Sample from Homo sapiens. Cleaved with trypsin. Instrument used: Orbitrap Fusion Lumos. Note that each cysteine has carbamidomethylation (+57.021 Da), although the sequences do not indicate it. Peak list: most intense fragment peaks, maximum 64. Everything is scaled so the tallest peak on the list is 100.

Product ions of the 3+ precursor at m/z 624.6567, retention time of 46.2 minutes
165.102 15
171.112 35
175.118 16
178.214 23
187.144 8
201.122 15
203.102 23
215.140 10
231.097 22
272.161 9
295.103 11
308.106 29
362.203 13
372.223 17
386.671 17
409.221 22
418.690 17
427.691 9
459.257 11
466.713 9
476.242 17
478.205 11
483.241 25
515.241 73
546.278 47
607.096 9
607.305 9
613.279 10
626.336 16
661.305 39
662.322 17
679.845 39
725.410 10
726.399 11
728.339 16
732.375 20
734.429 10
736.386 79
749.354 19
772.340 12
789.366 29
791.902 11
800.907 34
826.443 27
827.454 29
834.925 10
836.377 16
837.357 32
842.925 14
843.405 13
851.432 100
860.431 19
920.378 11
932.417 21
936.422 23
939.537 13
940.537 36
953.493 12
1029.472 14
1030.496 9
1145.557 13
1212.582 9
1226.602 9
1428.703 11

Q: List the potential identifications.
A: AVTELGRPVAESWNSQK
Reliability: secure
Close rivals: none in contention

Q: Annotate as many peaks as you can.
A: 171.112 [b2] | 272.161 [b3] | 362.203 [y3] | 466.713 [y8-NH3++] | 476.242 [y4] | 662.322 [y5] | 679.845 [y12++] | 736.386 [y13++] | 749.354 [y6] | 791.902 [y14-H2O++] | 800.907 [y14++] | 842.925 [y15-NH3++] | 851.432 [y15++] | 932.417 [y8-NH3] | 1030.496 [y9-H2O] | 1145.557 [y10]

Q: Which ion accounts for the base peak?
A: m/z 851.432 is identified as y15++, representing the last 15 residues (TELGRPVAESWNSQK), charge 2+.